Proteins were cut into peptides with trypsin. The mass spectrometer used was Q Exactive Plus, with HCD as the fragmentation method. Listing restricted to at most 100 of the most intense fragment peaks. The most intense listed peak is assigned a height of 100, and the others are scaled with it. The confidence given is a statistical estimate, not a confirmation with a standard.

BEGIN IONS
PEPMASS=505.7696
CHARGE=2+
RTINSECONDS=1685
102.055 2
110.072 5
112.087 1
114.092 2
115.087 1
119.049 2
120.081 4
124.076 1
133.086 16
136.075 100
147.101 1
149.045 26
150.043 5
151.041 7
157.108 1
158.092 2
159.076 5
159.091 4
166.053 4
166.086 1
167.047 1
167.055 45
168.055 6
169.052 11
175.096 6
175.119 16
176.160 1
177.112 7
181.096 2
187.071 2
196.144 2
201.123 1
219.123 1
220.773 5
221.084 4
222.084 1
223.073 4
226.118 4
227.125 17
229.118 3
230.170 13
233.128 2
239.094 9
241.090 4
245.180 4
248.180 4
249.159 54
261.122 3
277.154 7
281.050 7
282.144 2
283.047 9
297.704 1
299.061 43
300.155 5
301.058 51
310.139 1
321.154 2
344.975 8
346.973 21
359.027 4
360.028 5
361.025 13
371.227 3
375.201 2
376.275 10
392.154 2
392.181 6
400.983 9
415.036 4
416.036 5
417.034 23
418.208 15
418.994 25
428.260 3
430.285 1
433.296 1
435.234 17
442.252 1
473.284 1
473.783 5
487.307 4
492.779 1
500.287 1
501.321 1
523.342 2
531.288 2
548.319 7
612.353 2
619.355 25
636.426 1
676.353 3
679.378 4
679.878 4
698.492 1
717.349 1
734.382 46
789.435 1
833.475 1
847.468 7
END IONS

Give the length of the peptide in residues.
The peptide is 8 residues long.

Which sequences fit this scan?
YLDALPYR (99%)

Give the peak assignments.
112.087 → Imm-R-17
136.075 → Imm-Y
157.108 → y1-18
158.092 → y1-17
175.119 → y1
249.159 → a2
277.154 → b2
300.155 → internal LDA
321.154 → y2-17
392.181 → b3
418.208 → y3-17
435.234 → y3
531.288 → y4-17
548.319 → y4
619.355 → y5
717.349 → y6-17
734.382 → y6
847.468 → y7

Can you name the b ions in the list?
b2 and b3.